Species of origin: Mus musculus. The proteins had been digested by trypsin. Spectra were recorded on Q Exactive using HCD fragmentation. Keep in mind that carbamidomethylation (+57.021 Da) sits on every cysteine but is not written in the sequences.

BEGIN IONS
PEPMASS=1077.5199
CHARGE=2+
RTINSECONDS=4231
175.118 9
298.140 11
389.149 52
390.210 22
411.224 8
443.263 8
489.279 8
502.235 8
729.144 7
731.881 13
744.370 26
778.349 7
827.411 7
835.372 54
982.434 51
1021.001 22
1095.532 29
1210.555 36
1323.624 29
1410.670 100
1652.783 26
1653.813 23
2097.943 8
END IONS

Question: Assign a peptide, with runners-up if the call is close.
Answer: LDCLK(+114.04)SLDLFGCEVTNR, 99%

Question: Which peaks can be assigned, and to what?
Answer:
mz,ion
175.118,y1
390.210,y3
489.279,y4
778.349,y6
835.372,y7
982.434,y8
1095.532,y9
1210.555,y10
1323.624,y11
1410.670,y12
1652.783,y13
389.149,b3
502.235,b4
744.370,b5
443.263,internal-LK(+114.04)S

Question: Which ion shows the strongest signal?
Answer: The ion at m/z 1410.670 is y12, corresponding to the last 12 residues (SLDLFGCEVTNR), charge 1+.

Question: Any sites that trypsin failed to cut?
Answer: There are none.

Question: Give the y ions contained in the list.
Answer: y1, y3, y4, y6, y7, y8, y9, y10, y11, y12 and y13.